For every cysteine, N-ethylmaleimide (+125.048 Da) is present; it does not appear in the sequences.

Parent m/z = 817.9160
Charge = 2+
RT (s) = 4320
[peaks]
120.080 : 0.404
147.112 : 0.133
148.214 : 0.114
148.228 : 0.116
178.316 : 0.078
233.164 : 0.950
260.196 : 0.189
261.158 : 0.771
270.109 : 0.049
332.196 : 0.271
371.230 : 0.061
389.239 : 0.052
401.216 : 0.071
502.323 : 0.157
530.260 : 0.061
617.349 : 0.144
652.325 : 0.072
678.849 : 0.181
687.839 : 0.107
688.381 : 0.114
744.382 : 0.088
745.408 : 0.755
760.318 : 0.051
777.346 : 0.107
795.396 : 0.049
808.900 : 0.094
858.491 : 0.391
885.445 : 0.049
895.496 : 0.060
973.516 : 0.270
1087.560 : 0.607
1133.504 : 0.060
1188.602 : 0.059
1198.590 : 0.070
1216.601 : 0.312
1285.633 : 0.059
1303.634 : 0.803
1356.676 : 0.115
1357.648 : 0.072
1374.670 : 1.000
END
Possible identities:
1. FLASENDLGADLELK (high)
Mods: none | Molecular formula: C72H115N17O26 | Monoisotopic mass: 1633.8199 Da | Explained intensity: 89% | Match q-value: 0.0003 | Measured neutral mass: 1633.817 Da | Order not fixed by the main ion series: none
Explained peaks: 1374.67 (y13); 233.16 (a2); 1303.63 (y12); 261.16 (b2); 745.41 (y7); 1087.56 (y10); 120.08 (imm(F)); 858.49 (y8); 1216.60 (y11); 332.20 (b3); 973.52 (y9); 260.20 (y2); 502.32 (y4); 617.35 (y5); 147.11 (y1); 688.38 (y6); 777.35 (b7); 687.84 (y13^2); 744.38 (y14^2); 652.33 (y12^2); 401.22 (b4-18); 1198.59 (y11-18); 530.26 (b5-18); 371.23 (y3-18); 1133.50 (b11); 1285.63 (y12-18); 389.24 (y3); 760.32 (b7-17)

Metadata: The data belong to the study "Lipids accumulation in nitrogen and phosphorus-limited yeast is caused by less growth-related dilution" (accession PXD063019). The study's record names Yarrowia lipolytica and Rhodotorula toruloides. Sample details: strain: IFO0880; material: cells; method: label-free data-dependent acquisition, Orbitrap Fusion Lumos. The digest was prepared with trypsin. Fragmentation | HCD.